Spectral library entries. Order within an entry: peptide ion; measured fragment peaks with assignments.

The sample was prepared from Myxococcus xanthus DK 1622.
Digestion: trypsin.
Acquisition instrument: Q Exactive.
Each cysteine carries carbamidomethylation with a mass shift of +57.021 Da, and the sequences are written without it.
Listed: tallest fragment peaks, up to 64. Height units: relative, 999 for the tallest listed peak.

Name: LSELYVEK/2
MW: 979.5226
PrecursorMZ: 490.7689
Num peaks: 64
70.066 220
72.082 167 immonium V
74.061 52
84.045 82 immonium E-18
84.081 80 immonium K-17
86.097 999 immonium L/I
87.056 25
101.071 82
102.055 77 immonium E
104.053 37
110.072 88
120.081 113
127.087 70
129.066 23
129.102 94 y1-18
130.086 37 y1-17
136.076 134 immonium Y
143.118 34
145.061 21
147.113 86 y1
155.081 44
155.118 29
157.134 25
158.092 22
173.128 160 a2
175.119 134
183.113 36 b2-18
185.092 28
187.109 23
187.144 230
201.124 91 b2
204.134 23
207.112 21
215.139 72 internal-EL-28
217.082 43 internal-SE
235.143 26 internal-YV-28
237.135 23
239.114 21
240.134 22
243.133 23 internal-EL
246.156 46
258.145 70 y2-18
263.138 23 internal-YV
267.115 31
276.155 56 y2
277.155 28 internal-LY
312.156 39 b3-18
330.166 52 b3
375.224 56 y3
381.188 25
401.214 31
406.198 23 internal-ELY
480.257 25
493.227 29 internal-SELY
531.327 22
538.286 49 y4
651.369 42 y5
694.388 26
697.378 48
765.424 100
780.412 48 y6
839.439 31
867.445 97 y7
1002.501 22
Estimated probability: 99%

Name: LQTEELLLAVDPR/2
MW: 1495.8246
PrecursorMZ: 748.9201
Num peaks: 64
110.072 18
120.081 57
129.102 20
131.118 115
136.076 38
159.092 14
169.134 38
175.119 78 y1
177.103 24
183.149 46
197.129 15
199.180 24 internal-LL-28
201.123 15
205.097 14
208.096 18
211.144 20
212.102 17 internal-QT-18
213.087 19 internal-DP
225.123 58 b2-17
227.175 38 internal-LL
230.113 16 internal-QT
231.097 25 internal-TE
242.150 161 b2
246.156 35
255.145 22 y2-17
272.172 999 y2
325.186 21 b3-18
326.171 75 b3-17
343.197 30 b3
360.139 38 internal-TEE
387.198 19 y3
455.214 17 b4-17
471.173 17
473.225 25 internal-TEEL
486.267 15 y4
557.305 80 y5
560.316 21
566.248 16
568.300 15
583.264 18
584.256 15 b5-17
586.307 19
601.281 19 b5
659.385 21
670.388 92 y6
672.371 16
696.352 15 b6-18
703.410 16
714.368 20 b6
716.390 16
772.471 28
783.472 74 y7
809.436 17 b7-18
816.499 20
871.541 17
896.557 50 y8
929.577 15
987.511 28
1025.604 48 y9
1057.598 34
1154.647 34 y10
1173.628 14
1255.690 133 y11
1285.713 20
Estimated probability: 99%

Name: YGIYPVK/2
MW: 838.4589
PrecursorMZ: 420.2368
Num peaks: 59
66.520 12
66.525 54
66.528 20
69.071 12
70.066 98 immonium P
72.082 70 immonium V
84.081 45 immonium K-17
86.097 740 immonium L/I
88.040 34
91.055 20
119.049 48
120.081 97
127.050 14
129.102 49 y1-18
130.086 50 y1-17
136.076 999 immonium Y
143.118 35 internal-GI-28
145.061 33
147.044 65
147.113 140 y1
148.076 26
157.134 28
165.102 13
169.134 68 internal-PV-28
171.113 14 internal-GI
173.056 37
175.119 65
185.129 11
193.097 48 a2
197.128 52 internal-PV
221.092 74 b2
229.130 11
233.128 16 internal-YP-28
233.166 13
240.135 24
246.156 33
246.181 21 y2
251.068 60
258.145 18
261.124 32 internal-YP
277.130 17
286.139 16
324.138 33
325.223 12 y3-18
327.713 28
334.175 39 b3
343.234 325 y3
360.192 18 internal-YPV
374.162 18
389.161 12
406.186 99
431.230 18 internal-GIYP
488.287 11 y4-18
506.298 105 y4
553.255 217
619.379 20 y5
654.423 16
666.338 19
676.403 138 y6
Estimated probability: 99%

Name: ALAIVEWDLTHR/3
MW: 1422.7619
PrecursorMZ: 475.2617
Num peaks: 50
101.071 29
102.055 39 immonium E
110.072 61 immonium H
120.081 176
129.103 50
130.065 39
130.086 20
133.086 16
136.076 46
147.113 21
157.134 999 a2
159.092 97 immonium W
163.111 48
173.129 15
175.119 147 y1
183.113 26
185.129 584 b2
185.165 125 internal-IV-28
199.181 16
201.087 24
201.123 122 internal-VE-28
211.144 16
213.160 61 internal-IV
229.118 101 internal-VE
235.108 67
239.175 21
256.165 87 b3
263.103 18
284.196 56 internal-AIV
312.177 50 y2
342.203 17 internal-IVE
405.698 46 y6-17^2+
413.145 18
413.227 99 y3
414.211 52 y6^2+
469.728 69 y7-18^2+
478.733 30 y7^2+
522.293 15
526.310 145 y4
528.266 60 y8^2+
586.260 17
620.327 23 y10^2+
641.336 155 y5
687.309 29
722.420 31
802.331 25
827.416 226 y6
938.451 30 y7-18
956.460 181 y7
1055.528 143 y8
Estimated probability: 99%